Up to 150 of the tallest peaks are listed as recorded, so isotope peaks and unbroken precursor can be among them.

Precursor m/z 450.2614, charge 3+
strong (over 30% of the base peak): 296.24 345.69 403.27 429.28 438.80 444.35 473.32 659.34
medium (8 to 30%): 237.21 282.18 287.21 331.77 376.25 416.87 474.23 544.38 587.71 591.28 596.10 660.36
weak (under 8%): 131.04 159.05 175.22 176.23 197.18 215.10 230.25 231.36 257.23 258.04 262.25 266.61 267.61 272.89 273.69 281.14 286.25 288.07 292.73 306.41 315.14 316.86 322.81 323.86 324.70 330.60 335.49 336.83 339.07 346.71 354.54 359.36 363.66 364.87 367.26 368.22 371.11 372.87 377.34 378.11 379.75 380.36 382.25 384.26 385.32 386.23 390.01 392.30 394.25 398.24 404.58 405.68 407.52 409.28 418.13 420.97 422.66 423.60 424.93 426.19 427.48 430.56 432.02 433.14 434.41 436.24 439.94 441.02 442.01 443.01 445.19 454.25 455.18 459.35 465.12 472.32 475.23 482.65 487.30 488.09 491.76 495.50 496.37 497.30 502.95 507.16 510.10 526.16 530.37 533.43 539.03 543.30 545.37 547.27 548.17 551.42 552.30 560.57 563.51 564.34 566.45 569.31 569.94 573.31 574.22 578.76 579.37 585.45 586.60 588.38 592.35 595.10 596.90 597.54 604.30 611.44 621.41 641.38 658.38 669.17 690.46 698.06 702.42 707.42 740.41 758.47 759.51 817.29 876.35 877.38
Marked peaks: 376.25 y1+; 473.32 y2+; 237.21 y2++; 544.38 y3+; 659.34 y4+; 758.47 y5+; 379.75 y5++; 367.26 b1+; 591.28 b3+; 296.24 b3++; 345.69 b4++; 403.27 b5++; 438.80 b6++; 487.30 b7++; 436.24 b2-H2O+; 573.31 b3-H2O+; 444.35 precursor-H2O+++; 368.22 b1+ isotope; 377.34 y1+ isotope; 474.23 y2+ isotope; 545.37 y3+ isotope; 574.22 b3-H2O+ isotope; 592.35 b3+ isotope; 660.36 y4+ isotope; 759.51 y5+ isotope
Possible identities:
#1 (tmt)-HSHVDAPK(tmt)	high
Modified residues: a TMT 6/10/11-plex tag on the N-terminus and a TMT 6/10/11-plex tag on K8
Formula: C54[13C]8H99N15[15N]2O16
Calculated monoisotopic mass: 1347.7665 Da
Mass error: -3.0 ppm
Share of listed intensity explained: 66%
Bonds covered: 6 of 7
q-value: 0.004
Precursor neutral mass: 1347.762 Da

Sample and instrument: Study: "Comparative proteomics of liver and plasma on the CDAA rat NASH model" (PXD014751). Taxonomy: Rattus norvegicus. Conditions of this sample: strain: Han Wistar (RjHan:WI); time: 12 weeks on diet; diet: CDAA and CSAA animals mixed in one TMT plex. Proteolysis was carried out with trypsin. MS2 spectra: CID, acquired on Orbitrap Fusion Lumos. Fragment tolerance: 0.5 m/z.